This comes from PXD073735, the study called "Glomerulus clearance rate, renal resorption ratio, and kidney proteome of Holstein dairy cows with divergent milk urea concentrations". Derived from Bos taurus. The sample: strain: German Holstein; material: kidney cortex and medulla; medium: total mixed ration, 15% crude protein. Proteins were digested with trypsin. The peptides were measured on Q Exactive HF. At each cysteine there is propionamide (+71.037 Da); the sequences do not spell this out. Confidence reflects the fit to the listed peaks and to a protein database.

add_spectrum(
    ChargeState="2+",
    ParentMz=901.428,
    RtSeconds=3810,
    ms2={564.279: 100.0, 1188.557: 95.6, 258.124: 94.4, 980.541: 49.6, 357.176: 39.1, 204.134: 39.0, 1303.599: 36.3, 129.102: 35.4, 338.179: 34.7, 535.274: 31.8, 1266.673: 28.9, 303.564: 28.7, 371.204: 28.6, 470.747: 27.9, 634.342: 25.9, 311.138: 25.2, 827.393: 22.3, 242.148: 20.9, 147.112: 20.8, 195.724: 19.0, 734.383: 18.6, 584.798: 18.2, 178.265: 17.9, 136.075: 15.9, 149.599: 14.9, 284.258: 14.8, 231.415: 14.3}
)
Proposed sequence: AWLQDPDNQGLPEYR [very high, 99%]
Mods: none
Molecular formula: C80H116N22O26
Calculated monoisotopic mass: 1800.8431 Da
Share of listed intensity explained: 53%
Backbone bonds with an ion: 7 of 14
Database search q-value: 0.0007
Organism: Bos taurus
Order not shown by the fragments: A1-W2, P6-Q9, G10-L11, P12-E13, Y14-R15
Annotation: 136.08 is imm. Y, 242.15 is internal-LQ, 258.12 is b2, 338.18 is y2, 357.18 is internal-LQD, 371.20 is b3, 564.28 is y4, 734.38 is y6, 1188.56 is y10, 1303.60 is y11